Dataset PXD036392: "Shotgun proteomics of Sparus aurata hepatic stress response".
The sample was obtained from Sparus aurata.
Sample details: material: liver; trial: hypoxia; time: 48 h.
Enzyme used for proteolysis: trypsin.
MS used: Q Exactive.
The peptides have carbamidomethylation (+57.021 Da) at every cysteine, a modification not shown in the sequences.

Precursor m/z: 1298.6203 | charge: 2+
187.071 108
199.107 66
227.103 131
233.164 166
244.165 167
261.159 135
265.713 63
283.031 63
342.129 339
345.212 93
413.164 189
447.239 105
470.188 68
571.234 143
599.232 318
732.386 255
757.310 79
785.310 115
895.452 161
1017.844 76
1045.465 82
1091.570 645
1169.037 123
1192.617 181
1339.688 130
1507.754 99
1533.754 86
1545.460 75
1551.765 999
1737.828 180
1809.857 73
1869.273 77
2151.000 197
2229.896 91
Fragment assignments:
- y2, 244.17
- y3, 345.21
- y7, 732.39
- y8, 895.45
- y10, 1091.57
- y11, 1192.62
- y12, 1339.69
- y14, 1551.77
- y16, 1737.83
- b2, 261.16
- b3, 447.24
- b9, 1045.47
- y14-H2O, 1533.75
- a2, 233.16
- internal DA, 187.07
- internal TP, 199.11
- internal PE, 227.10
- internal PED, 342.13
- internal PEDA, 413.16
- internal PEDAG, 470.19
- internal PEDAGE, 599.23
Putative peptide: FIWPEDAGEPDFTPVYGTTQTPK - high
PTMs: none
Source protein: Cytochrome P450, family 2, subfamily X, polypeptide 9 (LOC115586055, A0A671VMC7)
Residues: 511-533